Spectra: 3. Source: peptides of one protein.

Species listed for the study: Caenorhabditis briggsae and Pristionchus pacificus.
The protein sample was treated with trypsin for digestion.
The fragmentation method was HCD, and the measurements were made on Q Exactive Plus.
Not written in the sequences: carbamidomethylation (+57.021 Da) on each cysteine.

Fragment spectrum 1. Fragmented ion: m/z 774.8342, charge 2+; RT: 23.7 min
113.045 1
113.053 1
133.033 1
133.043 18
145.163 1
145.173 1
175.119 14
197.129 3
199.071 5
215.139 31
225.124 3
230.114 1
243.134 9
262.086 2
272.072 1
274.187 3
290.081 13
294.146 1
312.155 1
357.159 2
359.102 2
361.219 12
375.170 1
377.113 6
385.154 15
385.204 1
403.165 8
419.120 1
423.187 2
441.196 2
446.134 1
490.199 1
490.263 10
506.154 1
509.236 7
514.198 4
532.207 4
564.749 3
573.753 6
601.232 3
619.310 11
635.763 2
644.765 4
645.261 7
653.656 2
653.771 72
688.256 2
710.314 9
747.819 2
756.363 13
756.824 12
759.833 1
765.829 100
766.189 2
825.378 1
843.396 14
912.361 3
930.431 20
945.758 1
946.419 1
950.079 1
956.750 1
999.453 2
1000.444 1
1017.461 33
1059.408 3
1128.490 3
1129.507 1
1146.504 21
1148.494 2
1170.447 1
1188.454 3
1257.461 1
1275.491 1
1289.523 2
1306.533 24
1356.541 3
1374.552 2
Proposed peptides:
1. EICESSSHEESVR	99%
Peak assignments:
175.119,y(1)
274.187,y(2)
361.219,y(3)
490.263,y(4)
619.310,y(5)
756.363,y(6)
843.396,y(7)
930.431,y(8)
1017.461,y(9)
509.236,y(9)^2
1146.504,y(10)
573.753,y(10)^2
1306.533,y(11)
653.771,y(11)^2
710.314,y(12)^2
243.134,b(2)
403.165,b(3)
532.207,b(4)
1059.408,b(9)
1188.454,b(10)
1275.491,b(11)
1374.552,b(12)
825.378,y(7)-18
999.453,y(9)-18
1000.444,y(9)-17
1128.490,y(10)-18
564.749,y(10)-18^2
644.765,y(11)-18^2
645.261,y(11)-17^2
225.124,b(2)-18
385.154,b(3)-18
514.198,b(4)-18
601.232,b(5)-18
688.256,b(6)-18
912.361,b(8)-18
1170.447,b(10)-18
1257.461,b(11)-18
1356.541,b(12)-18
215.139,a(2)
375.170,a(3)
765.829,precursor-18^2
262.086,internal CE-28
272.072,internal CE-18
290.081,internal CE
359.102,internal CES-18
377.113,internal CES
490.199,internal ICES
133.043,imm. C(cam)

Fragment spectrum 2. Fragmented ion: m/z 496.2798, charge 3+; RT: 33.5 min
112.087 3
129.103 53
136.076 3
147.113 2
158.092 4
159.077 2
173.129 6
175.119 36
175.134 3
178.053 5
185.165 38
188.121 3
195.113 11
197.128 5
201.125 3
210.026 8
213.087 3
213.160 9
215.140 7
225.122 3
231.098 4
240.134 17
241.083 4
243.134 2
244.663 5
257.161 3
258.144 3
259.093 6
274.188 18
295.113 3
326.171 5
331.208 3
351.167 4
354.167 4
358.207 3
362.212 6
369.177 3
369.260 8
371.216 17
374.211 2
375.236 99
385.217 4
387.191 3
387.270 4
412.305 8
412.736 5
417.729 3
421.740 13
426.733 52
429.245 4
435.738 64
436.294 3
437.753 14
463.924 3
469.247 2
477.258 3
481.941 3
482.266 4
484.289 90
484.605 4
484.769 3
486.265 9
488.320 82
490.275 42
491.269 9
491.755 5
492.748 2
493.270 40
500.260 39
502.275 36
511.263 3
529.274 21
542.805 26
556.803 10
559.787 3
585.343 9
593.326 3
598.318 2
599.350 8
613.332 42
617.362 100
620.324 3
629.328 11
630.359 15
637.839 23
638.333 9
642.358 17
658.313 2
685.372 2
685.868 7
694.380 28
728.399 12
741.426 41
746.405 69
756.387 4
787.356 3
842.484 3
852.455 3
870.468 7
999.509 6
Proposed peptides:
1. VIRDEKEEITVR	99%
Peak assignments:
175.119,y(1)
274.188,y(2)
375.236,y(3)
188.121,y(3)^2
488.320,y(4)
244.663,y(4)^2
617.362,y(5)
746.405,y(6)
437.753,y(7)^2
502.275,y(8)^2
559.787,y(9)^2
637.839,y(10)^2
694.380,y(11)^2
213.160,b(2)
369.260,b(3)
484.289,b(4)
613.332,b(5)
741.426,b(6)
371.216,b(6)^2
870.468,b(7)
435.738,b(7)^2
999.509,b(8)
500.260,b(8)^2
556.803,b(9)^2
158.092,y(1)-17
257.161,y(2)-17
358.207,y(3)-17
599.350,y(5)-18
728.399,y(6)-18
429.245,y(7)-17^2
493.270,y(8)-18^2
629.328,y(10)-17^2
685.372,y(11)-18^2
685.868,y(11)-17^2
362.212,b(6)-18^2
852.455,b(7)-18
426.733,b(7)-18^2
598.318,b(10)-18^2
185.165,a(2)
490.275,precursor-18^3
173.129,internal TV-28
197.128,internal IT-18
201.125,internal TV
215.140,internal IT
225.122,internal EI-18
231.098,internal EE-28
240.134,internal EK-18
241.083,internal EE-18
243.134,internal EI
258.144,internal EK
259.093,internal EE
369.177,internal EKE-18
385.217,internal IRD
387.191,internal EKE
529.274,internal RDEK
112.087,imm. R-17

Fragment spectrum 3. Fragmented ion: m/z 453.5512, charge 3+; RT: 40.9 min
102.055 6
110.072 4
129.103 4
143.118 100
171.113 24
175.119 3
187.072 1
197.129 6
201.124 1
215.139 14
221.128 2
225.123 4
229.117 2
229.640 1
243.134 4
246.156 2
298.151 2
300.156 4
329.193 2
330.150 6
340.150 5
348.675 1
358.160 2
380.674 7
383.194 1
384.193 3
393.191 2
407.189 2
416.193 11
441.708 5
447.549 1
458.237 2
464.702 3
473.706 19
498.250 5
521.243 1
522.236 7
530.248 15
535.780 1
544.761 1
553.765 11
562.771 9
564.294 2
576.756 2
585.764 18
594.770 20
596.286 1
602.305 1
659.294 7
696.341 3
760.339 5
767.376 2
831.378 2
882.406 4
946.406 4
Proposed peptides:
1. GIELDATHEM[Oxidation]AR	99%
Peak assignments:
175.119,y(1)
246.156,y(2)
393.191,y(3)
522.236,y(4)
659.294,y(5)
330.150,y(5)^2
760.339,y(6)
380.674,y(6)^2
831.378,y(7)
416.193,y(7)^2
946.406,y(8)
473.706,y(8)^2
530.248,y(9)^2
594.770,y(10)^2
171.113,b(2)
300.156,b(3)
329.193,y(3)-64
458.237,y(4)-64
298.151,y(5)-64^2
696.341,y(6)-64
348.675,y(6)-64^2
767.376,y(7)-64
384.193,y(7)-64^2
407.189,y(7)-18^2
882.406,y(8)-64
441.708,y(8)-64^2
464.702,y(8)-18^2
498.250,y(9)-64^2
521.243,y(9)-18^2
562.771,y(10)-64^2
585.764,y(10)-18^2
143.118,a(2)
447.549,precursor-18^3
187.072,internal DA
201.124,internal LD-28
215.139,internal IE-28
225.123,internal IE-18
229.117,internal LD
243.134,internal IE
340.150,internal ELD-18
358.160,internal ELD
102.055,imm. E
110.072,imm. H

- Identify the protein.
  Vit-6 (WBGene00278499, A0A2A6BXK3, Pristionchus pacificus).